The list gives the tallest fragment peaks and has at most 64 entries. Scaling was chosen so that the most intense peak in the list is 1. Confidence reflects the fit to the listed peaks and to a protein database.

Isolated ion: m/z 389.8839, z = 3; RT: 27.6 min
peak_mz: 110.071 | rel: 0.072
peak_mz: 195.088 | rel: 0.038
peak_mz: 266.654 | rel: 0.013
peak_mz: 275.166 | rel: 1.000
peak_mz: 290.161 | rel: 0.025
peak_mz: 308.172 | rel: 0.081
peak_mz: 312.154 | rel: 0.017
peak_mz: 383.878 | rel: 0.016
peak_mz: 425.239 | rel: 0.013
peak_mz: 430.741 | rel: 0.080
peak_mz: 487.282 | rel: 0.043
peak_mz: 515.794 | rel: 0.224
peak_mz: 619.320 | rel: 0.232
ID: HGLPVDFRAR
Probability correct: 0.90
Chemical formula: C52H82N18O13
Calculated monoisotopic mass: 1166.6309 Da
Precursor error: -0.9 ppm
Explained intensity: 100%
Order taken from the database: P4-D6, F7-R10
Peak labels: 110.071 immonium H | 195.088 b2 | 266.654 y4-NH3^2 | 275.166 y4^2 | 290.161 b3-H2O | 308.172 b3 | 312.154 internal PVD | 383.878 precursor-H2O^3 | 425.239 internal LPVD | 430.741 y7^2 | 487.282 y8^2 | 515.794 y9^2 | 619.320 b6

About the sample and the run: Sample conditions: run type: standard. Frag. method: HCD. Material: synthetic peptides.